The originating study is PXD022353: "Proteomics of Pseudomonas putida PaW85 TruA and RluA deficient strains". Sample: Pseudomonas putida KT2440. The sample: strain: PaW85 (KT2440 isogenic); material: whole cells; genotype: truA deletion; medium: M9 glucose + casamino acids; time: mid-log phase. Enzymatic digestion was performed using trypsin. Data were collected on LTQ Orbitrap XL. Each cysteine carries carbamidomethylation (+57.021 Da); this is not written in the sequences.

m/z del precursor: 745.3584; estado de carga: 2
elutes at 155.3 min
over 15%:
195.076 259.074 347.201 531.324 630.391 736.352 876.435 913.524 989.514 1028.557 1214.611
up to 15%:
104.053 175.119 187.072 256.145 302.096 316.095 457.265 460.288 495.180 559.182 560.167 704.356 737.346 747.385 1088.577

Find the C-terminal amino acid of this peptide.
Arginine (R).

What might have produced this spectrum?
QM(ox)GEDPWVAITAR
How sure: 0.99

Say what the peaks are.
175.119 y1, 347.201 y3, 460.288 y4, 531.324 y5, 630.391 y6, 913.524 y8, 457.265 y8++, 1028.557 y9, 1214.611 y11, 259.074 b2-NH3, 316.095 b3-NH3, 559.182 b5-H2O, 560.167 b5-NH3, 736.352 precursor-H2O++, 187.072 int GE, 302.096 int GED, 104.053 imm(M)

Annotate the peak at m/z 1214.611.
The signal at m/z 1214.611 is annotated y11: the last 11 residues (GEDPWVAITAR), charge 1+.

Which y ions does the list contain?
y1, y3, y4, y5, y6, y8, y9 and y11.